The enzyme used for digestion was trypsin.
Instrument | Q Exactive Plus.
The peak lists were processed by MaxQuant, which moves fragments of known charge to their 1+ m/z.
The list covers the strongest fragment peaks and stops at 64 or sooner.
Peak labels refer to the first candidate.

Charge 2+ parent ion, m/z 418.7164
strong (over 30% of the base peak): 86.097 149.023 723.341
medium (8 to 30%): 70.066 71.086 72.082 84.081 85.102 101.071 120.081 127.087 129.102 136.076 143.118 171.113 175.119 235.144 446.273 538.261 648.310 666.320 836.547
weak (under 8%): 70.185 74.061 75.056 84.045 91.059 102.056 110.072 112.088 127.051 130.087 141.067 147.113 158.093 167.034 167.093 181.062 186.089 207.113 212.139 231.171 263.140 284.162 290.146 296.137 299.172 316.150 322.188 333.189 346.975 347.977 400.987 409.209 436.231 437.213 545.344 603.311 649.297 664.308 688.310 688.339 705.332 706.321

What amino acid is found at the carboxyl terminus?
R, that is, arginine.

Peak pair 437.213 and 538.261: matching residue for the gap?
The spacing of 101.048 matches threonine (T), whose residue mass is 101.048.

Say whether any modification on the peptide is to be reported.
No reportable modification.

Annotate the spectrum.
| m/z | ion |
|---|---|
| 175.12 | y_1 |
| 290.15 | y_2 |
| 437.21 | y_3 |
| 538.26 | y_4 |
| 666.32 | y_5 |
| 723.34 | y_6 |
| 171.11 | b_2 |
| 299.17 | b_3 |
| 158.09 | y_1-NH3 |
| 648.31 | y_5-H2O |
| 649.30 | y_5-NH3 |
| 705.33 | y_6-H2O |
| 706.32 | y_6-NH3 |
| 143.12 | a_2 |
| 186.09 | internal-GQ |
| 74.06 | immonium T |
| 84.05 | immonium Q-NH3 |
| 86.10 | immonium L/I |
| 101.07 | immonium Q |
| 112.09 | immonium R-NH3 |
| 120.08 | immonium F |

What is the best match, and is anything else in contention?
LGQTFDR, confident

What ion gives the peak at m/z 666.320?
The ion observed at m/z 666.320 is y_5. It represents the last 5 residues (QTFDR), charge 1+.

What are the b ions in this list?
b2 and b3.

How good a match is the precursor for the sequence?
Referenced to the computed m/z of 418.7167, the error is -0.7 ppm.

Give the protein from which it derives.
Pyruvate kinase (ALP65_00209, A0A3M5DP23), residues 379 to 385 (shared; other genes: 1).